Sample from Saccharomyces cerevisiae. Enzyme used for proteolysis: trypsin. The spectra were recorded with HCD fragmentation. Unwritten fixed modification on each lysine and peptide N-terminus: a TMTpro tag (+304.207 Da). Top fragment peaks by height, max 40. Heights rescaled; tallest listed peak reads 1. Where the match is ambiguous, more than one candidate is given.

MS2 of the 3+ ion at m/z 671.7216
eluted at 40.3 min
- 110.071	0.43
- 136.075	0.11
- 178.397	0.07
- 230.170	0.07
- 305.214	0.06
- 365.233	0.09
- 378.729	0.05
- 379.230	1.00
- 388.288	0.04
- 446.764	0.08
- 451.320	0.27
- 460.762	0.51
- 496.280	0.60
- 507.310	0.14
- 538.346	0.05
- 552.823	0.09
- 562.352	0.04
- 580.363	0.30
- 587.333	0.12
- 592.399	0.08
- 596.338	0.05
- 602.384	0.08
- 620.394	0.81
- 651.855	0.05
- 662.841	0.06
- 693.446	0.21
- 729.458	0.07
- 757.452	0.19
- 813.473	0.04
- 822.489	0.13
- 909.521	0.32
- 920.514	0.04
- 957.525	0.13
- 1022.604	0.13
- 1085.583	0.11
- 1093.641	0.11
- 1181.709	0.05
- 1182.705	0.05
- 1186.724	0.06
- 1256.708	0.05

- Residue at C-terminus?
  Lysine, i.e. K.

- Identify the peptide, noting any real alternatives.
  TTLHYALSELEK
Confidence: confident

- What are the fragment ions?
  Imm-H	110.071
Imm-Y	136.075
whole tag	305.214
b4++	379.230
y1	451.320
b5++	460.762
b6++	496.280
b2	507.310
b7++	552.823
y2-H2O	562.352
y2	580.363
b8-H2O++	587.333
a3	592.399
b8++	596.338
b3-H2O	602.384
b3	620.394
b9-H2O++	651.855
y3	693.446
a4	729.458
b4	757.452
y4	822.489
y5	909.521
b5	920.514
y6	1022.604
y7	1093.641
y8	1256.708

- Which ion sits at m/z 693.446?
  The signal at m/z 693.446 is annotated y3: the last 3 residues (LEK), charge 1+.

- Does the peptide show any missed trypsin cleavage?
  None.

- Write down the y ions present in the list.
  y1, y2, y3, y4, y5, y6, y7 and y8.